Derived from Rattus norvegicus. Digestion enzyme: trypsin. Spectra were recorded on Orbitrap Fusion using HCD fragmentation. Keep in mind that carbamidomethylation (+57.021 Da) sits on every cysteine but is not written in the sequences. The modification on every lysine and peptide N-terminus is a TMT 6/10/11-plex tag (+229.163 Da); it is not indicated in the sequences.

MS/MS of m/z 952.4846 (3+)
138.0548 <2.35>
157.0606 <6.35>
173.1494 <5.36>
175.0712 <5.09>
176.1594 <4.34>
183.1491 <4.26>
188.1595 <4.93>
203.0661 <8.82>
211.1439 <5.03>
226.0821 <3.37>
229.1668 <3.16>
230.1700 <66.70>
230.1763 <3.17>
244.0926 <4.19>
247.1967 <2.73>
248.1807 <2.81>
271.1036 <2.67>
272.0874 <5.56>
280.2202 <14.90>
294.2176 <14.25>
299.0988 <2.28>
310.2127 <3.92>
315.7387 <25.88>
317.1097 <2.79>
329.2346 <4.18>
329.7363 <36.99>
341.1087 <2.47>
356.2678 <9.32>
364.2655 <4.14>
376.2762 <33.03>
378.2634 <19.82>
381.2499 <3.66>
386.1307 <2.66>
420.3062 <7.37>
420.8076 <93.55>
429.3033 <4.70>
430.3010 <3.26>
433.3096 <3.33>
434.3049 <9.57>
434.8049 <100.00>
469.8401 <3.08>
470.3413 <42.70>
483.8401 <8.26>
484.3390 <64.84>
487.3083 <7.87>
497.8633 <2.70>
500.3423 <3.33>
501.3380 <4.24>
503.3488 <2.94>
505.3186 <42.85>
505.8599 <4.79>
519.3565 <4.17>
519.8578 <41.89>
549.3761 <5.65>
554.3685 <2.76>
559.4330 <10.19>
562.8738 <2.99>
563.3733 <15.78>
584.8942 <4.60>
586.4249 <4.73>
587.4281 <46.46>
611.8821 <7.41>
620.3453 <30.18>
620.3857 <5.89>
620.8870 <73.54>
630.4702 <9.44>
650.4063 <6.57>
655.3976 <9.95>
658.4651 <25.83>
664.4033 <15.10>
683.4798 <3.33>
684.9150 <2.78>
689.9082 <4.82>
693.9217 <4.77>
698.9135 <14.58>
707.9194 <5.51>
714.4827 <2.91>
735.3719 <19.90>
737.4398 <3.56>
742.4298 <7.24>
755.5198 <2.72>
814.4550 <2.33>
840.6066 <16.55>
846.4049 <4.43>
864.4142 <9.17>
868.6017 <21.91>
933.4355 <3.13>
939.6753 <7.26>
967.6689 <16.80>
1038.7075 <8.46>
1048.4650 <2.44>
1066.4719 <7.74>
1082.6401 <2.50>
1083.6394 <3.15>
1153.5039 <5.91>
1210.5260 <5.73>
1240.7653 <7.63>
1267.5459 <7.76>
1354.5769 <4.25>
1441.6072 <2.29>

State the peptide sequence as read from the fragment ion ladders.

The neutral mass is 2854.432 Da for the 3+ precursor at m/z 952.4846.

y series, C-terminal end first, starting from the mass of water plus a proton (19.018):
y1 376.2762: +357.2584 = K(+229.16)
y2 505.3186: +129.0424 = E
y3 620.3453: +115.0267 = D
y4 735.3719: +115.0266 = D
y5 864.4142: +129.0423 = E
y7 1066.4719: +202.0577 = a mass that would fit A + M, or D + S
y8 1153.5039: +87.0320 = S
y9 1210.5260: +57.0221 = G
y10 1267.5459: +57.0199 = G
y11 1354.5769: +87.0310 = S
y12 1441.6072: +87.0303 = S
Between the last y ion and the whole peptide (MH+): 1413.83 = a stretch that the mass alone does not identify

Reading from the N-terminal end, the b series starts at a proton (1.007):
b1 587.4281: +586.4208 = K(+229.16) with the terminal +229.16
b2 658.4651: +71.0370 = A
b3 755.5198: +97.0547 = P
b4 868.6017: +113.0819 = L/I
b5 967.6689: +99.0672 = V
b6 1038.7075: +71.0386 = A
b8 1240.7653: +202.0578 = a mass that would fit A + M, or D + S

b 1240.7653 plus y 1441.6072 differs from the neutral mass plus two protons by 174.07 = possibly S + S

Partial sequence: KAPLVA<gap 202.0578><gap 174.07>SSGGS<gap 202.0577>EDDEK. Leu and Ile weigh the same, so both are written L.

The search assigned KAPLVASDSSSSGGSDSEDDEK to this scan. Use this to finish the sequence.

Gap 202.0578 -> SD (202.059)
Gap 174.07 -> SS (174.064)
Gap 202.0577 -> DS (202.059)
Calculated mass 2854.429 Da; observed 2854.432 Da.

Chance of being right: 99%
Peak labels:
y1: 376.2762
y2: 505.3186
y3: 620.3453
y4: 735.3719
y5: 864.4142
y7: 1066.4719
y8: 1153.5039
y9: 1210.5260
y10: 1267.5459
y11: 1354.5769
y12: 1441.6072
b1: 587.4281
b1^2+: 294.2176
b2: 658.4651
b2^2+: 329.7363
b3: 755.5198
b3^2+: 378.2634
b4: 868.6017
b4^2+: 434.8049
b5: 967.6689
b5^2+: 484.3390
b6: 1038.7075
b6^2+: 519.8578
b7^2+: 563.3733
b8: 1240.7653
b8^2+: 620.8870
b9^2+: 664.4033
b10^2+: 707.9194
y2-H2O: 487.3083
y5-H2O: 846.4049
y6-H2O: 933.4355
y7-H2O: 1048.4650
b7-H2O^2+: 554.3685
b8-H2O^2+: 611.8821
b9-H2O^2+: 655.3976
b10-H2O^2+: 698.9135
b11-H2O^2+: 742.4298
b13-H2O^2+: 814.4550
a1: 559.4330
a2: 630.4702
a4: 840.6066
a5: 939.6753
SS-H2O internal: 157.0606
SS internal: 175.0712
PL-CO internal: 183.1491
SD internal: 203.0661
PL internal: 211.1439
PLV internal: 310.2127
GGSD internal: 317.1097
APLV internal: 381.2499
intact tag: 230.1700